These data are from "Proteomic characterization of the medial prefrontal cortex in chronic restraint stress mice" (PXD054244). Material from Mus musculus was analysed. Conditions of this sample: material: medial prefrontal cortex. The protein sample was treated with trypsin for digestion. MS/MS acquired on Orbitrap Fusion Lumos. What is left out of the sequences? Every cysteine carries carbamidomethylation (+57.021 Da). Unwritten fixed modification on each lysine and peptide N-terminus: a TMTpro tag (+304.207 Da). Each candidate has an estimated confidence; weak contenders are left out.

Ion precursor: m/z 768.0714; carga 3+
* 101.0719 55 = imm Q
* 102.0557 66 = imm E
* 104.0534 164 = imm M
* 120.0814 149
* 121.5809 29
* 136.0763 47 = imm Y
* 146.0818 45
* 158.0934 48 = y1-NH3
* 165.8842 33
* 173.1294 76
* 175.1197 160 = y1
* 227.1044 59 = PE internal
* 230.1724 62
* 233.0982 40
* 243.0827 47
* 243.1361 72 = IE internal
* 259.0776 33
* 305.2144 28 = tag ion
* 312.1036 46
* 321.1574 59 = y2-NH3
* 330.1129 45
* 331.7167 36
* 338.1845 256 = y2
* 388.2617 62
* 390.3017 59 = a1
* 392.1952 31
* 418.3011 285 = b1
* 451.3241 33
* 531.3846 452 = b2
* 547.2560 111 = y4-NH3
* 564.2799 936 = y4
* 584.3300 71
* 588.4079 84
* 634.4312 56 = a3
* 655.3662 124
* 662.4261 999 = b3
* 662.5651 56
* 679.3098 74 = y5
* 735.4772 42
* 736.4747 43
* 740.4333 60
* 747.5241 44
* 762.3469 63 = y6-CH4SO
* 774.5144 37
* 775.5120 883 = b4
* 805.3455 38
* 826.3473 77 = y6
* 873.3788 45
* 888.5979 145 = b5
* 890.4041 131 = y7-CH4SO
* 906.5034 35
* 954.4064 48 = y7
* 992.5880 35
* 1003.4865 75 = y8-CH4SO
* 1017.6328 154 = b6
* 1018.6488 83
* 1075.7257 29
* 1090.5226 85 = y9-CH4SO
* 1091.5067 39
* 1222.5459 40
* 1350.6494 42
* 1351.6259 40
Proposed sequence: LLMLIEMSLQM[Oxidation]DPEYR [0.99]
Formula: C95[13C]7H169N21[15N]2O30S3
Theoretical neutral mass: 2301.1743 Da
Precursor error: +7.8 ppm
Share of listed intensity explained: 76%
Backbone bonds with an ion: 12 of 15
Source protein: Vesicle-fusing ATPase (Nsf, P46460)
Neutral mass: 2301.192 Da
Residues whose order the peaks leave open: M7-L9, P13-E14